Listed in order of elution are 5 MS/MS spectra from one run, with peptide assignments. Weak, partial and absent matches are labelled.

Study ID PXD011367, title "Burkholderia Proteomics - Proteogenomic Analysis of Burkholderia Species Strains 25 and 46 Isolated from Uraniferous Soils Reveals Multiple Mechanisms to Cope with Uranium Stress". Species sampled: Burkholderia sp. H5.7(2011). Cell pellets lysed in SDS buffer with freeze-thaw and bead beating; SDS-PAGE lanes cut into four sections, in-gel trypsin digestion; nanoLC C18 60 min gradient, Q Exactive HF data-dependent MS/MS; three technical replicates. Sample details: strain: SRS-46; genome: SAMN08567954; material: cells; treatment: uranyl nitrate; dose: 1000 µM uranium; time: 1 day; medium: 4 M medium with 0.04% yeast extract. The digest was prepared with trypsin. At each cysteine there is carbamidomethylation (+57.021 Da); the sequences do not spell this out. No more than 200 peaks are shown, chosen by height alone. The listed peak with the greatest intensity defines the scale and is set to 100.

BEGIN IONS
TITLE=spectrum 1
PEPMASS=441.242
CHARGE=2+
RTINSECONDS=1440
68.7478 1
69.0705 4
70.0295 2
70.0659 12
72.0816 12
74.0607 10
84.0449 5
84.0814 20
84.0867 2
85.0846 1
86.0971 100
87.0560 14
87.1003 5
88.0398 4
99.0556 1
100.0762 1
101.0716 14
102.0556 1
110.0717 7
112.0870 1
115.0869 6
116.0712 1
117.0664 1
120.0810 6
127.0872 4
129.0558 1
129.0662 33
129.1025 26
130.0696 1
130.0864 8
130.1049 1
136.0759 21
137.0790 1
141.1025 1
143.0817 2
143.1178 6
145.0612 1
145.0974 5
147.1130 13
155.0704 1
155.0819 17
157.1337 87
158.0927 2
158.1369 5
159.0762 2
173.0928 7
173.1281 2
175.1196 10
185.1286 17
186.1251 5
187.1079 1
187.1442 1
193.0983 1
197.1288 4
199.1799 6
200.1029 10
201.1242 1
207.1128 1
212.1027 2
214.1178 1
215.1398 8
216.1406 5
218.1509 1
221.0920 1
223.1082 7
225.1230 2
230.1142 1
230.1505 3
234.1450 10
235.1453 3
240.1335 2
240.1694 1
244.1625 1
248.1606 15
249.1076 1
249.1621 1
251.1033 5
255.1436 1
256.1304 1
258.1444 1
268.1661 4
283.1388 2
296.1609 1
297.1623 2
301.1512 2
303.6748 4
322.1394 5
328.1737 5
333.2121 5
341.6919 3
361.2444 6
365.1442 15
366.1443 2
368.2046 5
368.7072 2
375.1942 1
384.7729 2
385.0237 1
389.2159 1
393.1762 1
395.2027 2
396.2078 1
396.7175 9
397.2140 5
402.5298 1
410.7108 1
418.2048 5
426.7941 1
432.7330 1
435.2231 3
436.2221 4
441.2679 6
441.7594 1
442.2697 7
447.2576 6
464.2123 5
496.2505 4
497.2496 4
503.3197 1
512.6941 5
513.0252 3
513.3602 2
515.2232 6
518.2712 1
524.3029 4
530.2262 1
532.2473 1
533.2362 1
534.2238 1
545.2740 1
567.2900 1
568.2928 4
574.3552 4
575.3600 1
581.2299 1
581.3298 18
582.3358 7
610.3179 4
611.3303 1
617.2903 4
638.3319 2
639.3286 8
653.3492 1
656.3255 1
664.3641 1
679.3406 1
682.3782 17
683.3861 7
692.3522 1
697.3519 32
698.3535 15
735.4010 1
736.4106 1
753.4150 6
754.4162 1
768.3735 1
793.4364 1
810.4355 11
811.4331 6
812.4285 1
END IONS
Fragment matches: y1 +K 147.11; y2 +T 248.16; y3 +L 361.24; y4 +Y 524.30; y5 +G 581.33; y6 +T 682.38; y6²⁺ 341.69; y7 +A 753.42; y8 +G 810.44; b2 +AG 129.07; b3 +A 200.10; b4 +T 301.15; y1-H2O 129.10; y1-NH3 130.09; y2-H2O 230.15; y6-H2O 664.36; y7-H2O 735.40; y7-H2O²⁺ 368.20; y8-H2O²⁺ 396.72; b4-H2O 283.14; a2 101.07; internal GAT-H2O 212.10; internal GAT 230.11; internal TGY 322.14; internal ATGY 393.18; internal TGYL 435.22; imm. T 74.06; imm. K-NH3 84.08; imm. L/I 86.10; imm. Y 136.08; imm. K-NH3+i 85.08; imm. L/I+i 87.10; b2+i 130.07; y1-H2O+i 130.10; imm. Y+i 137.08; y2+i 249.16; y7-H2O²⁺+i 368.71; y5+i 582.34; y6+i 683.39; y7+i 754.42; y8+i 811.43
Peptide matches:
1. AGATGYLTK, probability 0.99

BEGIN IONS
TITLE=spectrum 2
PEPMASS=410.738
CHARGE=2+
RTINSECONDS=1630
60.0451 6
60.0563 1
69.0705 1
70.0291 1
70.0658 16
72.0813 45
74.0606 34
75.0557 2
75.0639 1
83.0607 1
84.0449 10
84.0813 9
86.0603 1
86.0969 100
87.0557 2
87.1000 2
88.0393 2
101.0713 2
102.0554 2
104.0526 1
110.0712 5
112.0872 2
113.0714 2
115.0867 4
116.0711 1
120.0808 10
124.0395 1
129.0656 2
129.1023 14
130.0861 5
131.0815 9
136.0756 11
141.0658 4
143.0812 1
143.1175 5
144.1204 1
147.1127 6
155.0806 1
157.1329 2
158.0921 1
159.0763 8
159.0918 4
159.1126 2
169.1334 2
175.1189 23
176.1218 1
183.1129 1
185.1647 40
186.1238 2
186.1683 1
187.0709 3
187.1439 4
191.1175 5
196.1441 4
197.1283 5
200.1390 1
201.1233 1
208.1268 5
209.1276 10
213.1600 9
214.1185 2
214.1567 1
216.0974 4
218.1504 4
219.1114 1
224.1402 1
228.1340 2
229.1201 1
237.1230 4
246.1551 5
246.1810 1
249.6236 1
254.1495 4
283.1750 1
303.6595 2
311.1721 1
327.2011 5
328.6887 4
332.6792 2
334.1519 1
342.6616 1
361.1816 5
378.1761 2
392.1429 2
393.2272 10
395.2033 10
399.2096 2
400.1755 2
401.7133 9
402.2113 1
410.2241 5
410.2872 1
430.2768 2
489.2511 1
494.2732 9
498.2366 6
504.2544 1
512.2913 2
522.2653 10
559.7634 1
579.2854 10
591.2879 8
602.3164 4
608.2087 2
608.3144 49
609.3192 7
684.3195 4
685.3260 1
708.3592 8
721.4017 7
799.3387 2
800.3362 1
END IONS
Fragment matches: y1 +R 175.12; y3 +GY 395.20; y4 +V 494.27; y5 +N 608.31; y6 +I 721.40; b2 +VI 213.16; b3 +N 327.20; y1-NH3 158.09; y3-NH3 378.18; y5-NH3 591.29; a2 185.16; internal NV-CO 186.12; internal IN-CO 200.14; internal NV 214.12; internal IN 228.13; imm. V 72.08; imm. L/I 86.10; imm. N 87.06; imm. R-NH3 112.09; imm. Y 136.08; imm. L/I+i 87.10; y1+i 176.12; a2+i 186.17; y5+i 609.32
Peptide matches:
1. VINVGYR, probability 0.60

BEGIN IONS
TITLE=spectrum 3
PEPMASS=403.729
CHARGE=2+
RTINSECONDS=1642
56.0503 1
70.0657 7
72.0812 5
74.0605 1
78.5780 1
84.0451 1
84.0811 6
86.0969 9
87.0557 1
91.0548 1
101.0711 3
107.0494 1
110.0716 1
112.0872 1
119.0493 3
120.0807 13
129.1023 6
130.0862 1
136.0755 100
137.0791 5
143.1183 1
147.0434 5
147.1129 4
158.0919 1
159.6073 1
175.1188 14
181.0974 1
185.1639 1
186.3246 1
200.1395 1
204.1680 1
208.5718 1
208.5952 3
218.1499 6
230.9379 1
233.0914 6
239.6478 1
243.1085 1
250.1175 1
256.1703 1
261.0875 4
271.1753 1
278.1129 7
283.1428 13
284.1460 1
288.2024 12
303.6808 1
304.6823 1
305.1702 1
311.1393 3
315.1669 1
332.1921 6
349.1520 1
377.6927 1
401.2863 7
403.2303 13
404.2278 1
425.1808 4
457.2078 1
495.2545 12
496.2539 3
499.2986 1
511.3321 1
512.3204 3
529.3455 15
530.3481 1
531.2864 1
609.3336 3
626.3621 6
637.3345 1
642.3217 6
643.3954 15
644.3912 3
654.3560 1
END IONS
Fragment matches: -
Peptide matches: not identified

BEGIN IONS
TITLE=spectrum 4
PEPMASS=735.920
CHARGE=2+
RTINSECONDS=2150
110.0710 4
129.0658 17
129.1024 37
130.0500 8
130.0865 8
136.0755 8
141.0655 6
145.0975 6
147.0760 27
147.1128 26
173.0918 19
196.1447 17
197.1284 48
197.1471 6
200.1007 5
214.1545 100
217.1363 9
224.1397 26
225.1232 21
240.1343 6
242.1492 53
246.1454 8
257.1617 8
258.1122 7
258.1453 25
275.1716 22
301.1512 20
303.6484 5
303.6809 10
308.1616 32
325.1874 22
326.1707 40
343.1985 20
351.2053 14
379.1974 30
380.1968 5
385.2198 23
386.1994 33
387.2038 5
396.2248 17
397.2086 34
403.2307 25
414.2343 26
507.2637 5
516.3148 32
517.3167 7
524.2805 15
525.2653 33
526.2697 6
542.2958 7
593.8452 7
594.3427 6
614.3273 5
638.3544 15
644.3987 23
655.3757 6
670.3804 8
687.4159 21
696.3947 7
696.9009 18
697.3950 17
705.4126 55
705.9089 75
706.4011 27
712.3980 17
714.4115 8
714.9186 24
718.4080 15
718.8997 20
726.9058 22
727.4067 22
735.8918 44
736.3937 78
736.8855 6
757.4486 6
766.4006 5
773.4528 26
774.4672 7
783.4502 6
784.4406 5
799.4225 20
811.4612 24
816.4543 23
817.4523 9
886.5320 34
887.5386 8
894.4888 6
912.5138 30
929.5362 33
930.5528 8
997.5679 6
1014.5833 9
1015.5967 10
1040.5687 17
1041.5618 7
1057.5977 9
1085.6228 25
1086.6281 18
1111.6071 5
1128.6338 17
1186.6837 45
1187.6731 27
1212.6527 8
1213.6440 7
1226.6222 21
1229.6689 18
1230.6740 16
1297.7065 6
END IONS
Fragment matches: y1 +K 147.11; y3 +AG 275.17; y8 773.45; y10 +VG 929.54; y12 +GV 1085.62; y13 +T 1186.68; y13²⁺ 593.85; b5 386.20; b7 +GV 542.30; b10 +VGT 799.42; b11 +L 912.51; y1-H2O 129.10; y1-NH3 130.09; y3-H2O 257.16; y3-NH3 258.15; y7-NH3 655.38; b7-H2O 524.28; b11-H2O 894.49; prec-H2O²⁺ 726.91; internal GTLA 343.20; b5+i 387.20; y13²⁺+i 594.34; prec-H2O²⁺+i 727.41; y12+i 1086.63
Peptide matches:
1. GLGGTGVVGTLARGAGK, probability 0.55

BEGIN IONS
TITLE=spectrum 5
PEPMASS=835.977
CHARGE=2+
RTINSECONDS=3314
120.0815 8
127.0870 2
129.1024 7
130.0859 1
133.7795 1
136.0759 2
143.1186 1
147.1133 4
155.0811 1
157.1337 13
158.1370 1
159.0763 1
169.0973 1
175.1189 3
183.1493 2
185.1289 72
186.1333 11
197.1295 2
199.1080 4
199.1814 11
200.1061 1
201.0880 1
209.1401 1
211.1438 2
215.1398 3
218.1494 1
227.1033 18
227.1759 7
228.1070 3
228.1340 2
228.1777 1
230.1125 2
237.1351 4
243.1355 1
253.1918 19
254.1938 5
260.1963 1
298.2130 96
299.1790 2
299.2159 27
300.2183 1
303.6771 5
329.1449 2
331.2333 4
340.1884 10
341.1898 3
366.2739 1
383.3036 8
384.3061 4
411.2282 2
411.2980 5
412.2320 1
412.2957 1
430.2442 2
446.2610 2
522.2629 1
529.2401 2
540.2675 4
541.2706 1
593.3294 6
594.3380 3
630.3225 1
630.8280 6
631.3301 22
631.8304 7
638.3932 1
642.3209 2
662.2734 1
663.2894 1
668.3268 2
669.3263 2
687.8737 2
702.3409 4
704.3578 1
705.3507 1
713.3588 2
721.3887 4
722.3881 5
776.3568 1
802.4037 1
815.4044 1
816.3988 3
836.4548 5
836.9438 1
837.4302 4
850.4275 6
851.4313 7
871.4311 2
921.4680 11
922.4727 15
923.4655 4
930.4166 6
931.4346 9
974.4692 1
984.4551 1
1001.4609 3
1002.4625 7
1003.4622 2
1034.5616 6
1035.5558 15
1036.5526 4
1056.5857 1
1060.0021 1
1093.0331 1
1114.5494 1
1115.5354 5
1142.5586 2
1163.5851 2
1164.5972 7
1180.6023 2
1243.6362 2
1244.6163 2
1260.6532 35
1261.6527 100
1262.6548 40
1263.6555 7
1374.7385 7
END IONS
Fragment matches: -
Peptide matches: none found